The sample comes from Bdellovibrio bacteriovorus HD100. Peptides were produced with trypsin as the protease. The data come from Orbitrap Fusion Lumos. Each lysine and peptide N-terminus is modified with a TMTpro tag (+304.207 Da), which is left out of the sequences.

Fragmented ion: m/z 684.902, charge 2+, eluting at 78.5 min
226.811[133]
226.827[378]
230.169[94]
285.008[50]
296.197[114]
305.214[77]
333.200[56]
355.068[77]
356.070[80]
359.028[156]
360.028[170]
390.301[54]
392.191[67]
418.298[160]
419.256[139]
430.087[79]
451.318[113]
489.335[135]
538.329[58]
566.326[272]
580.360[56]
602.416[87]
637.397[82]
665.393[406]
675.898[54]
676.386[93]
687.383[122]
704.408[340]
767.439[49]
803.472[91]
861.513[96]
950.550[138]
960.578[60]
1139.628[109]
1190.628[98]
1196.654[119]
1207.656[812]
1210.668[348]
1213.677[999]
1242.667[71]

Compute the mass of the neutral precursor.
1367.789 Da; that is (m/z − 1.00728) times 2.

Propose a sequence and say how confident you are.
NFVPVVFSR
Conf.: 99%

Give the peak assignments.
[(704.41, "y6"), (803.47, "y7 +V"), (950.55, "y8 +F"), (419.26, "b1 +N"), (566.33, "b2 +F"), (665.39, "b3 +V"), (861.51, "b5 +PV"), (960.58, "b6 +V"), (392.19, "y3-NH3"), (687.38, "y6-NH3"), (538.33, "a2"), (637.40, "a3"), (675.90, "parent-H2O(2+)"), (676.39, "parent-NH3(2+)"), (296.20, "internal VPV"), (305.21, "intact tag")]

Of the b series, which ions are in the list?
b1, b2, b3, b5 and b6.

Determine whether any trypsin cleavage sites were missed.
Zero.

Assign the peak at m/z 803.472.
m/z 803.472 is identified as y7, representing the last 7 residues (VPVVFSR), charge 1+.

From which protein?
Probable lipid II flippase MurJ (mviN, Q6MKS3), residues 230 to 238.